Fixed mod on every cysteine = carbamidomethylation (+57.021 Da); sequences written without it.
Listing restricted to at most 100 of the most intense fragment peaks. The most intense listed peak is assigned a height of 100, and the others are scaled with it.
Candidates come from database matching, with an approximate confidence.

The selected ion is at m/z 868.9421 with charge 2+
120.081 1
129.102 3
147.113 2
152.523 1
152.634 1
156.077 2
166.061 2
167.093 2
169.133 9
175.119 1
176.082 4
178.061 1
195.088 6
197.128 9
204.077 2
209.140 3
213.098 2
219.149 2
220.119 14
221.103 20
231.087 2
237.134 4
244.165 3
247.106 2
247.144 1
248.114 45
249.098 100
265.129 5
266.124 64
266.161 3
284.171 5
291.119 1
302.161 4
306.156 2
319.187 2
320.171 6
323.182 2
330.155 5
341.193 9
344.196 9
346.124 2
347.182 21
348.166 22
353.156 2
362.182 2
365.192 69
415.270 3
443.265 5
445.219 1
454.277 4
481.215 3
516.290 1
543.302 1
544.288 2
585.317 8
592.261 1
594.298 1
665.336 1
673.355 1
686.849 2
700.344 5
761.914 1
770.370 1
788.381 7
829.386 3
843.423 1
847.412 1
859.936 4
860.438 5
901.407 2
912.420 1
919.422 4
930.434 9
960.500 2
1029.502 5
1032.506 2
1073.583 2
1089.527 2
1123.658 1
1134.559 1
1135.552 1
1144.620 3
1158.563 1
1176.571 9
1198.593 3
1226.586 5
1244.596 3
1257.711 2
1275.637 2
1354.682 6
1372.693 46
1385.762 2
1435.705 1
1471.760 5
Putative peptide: QHVPVFVTEDMIGHK
Confidence: almost certain
Error: -1.1 ppm
Share of listed intensity explained: 79%
Cleavages seen: 13 of 14
Protein: Small ribosomal subunit protein uS19 (rpsS, B6EPS9)
Position in protein: 56-70
Observed mass: 1735.870 Da
Order not shown by the fragments: Q1-H2
Annotation:
immonium F 120.081
y1-H2O 129.102
y1 147.113
internal GH-CO 167.093
internal VP-CO 169.133
internal GH 195.088
internal VP 197.128
internal HV-CO 209.140
internal VF-CO 219.149
internal HV 237.134
internal VF 247.144
b2-H2O 248.114
b2-NH3 249.098
b2 266.124
y2-H2O 266.161
y2 284.171
y3-H2O 323.182
y3 341.193
internal PVF 344.196
internal TED 346.124
b3-H2O 347.182
b3-NH3 348.166
b3 365.192
internal VPVF 443.265
b4-NH3 445.219
y4 454.277
b5-H2O 543.302
b5-NH3 544.288
y5 585.317
internal PVFVTE 673.355
y12++ 686.849
y6 700.344
y7 829.386
precursor-H2O++ 859.936
precursor-H2O++ M+1 860.438
y8-H2O 912.420
y8 930.434
y9 1029.502
b10-H2O 1134.559
b10-H2O M+1 1135.552
y10-H2O 1158.563
y10 1176.571
y11 1275.637
y12-H2O 1354.682
y12 1372.693
b13-H2O 1435.705
y13 1471.760
Apparently also in the isolation window: NTHQLALIEAATSGSPK (2+, m/z 869.46): y2 244.165, b3 353.156, b4 481.215, b5 594.298, b6 665.336, y9 847.412, y10 960.500, y11 1073.583, y12 1144.620, y13 1257.711, y14 1385.762

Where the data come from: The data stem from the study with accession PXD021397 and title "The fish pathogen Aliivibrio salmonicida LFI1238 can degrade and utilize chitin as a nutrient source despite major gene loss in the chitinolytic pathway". Taxon: Aliivibrio salmonicida LFI1238. Experimental condition: strain: LFI1238; medium: minimal medium with 1% beta-chitin as sole carbon source; time: mid-exponential phase. For digestion, trypsin was used. Spectra from Q Exactive, fragmentation method HCD.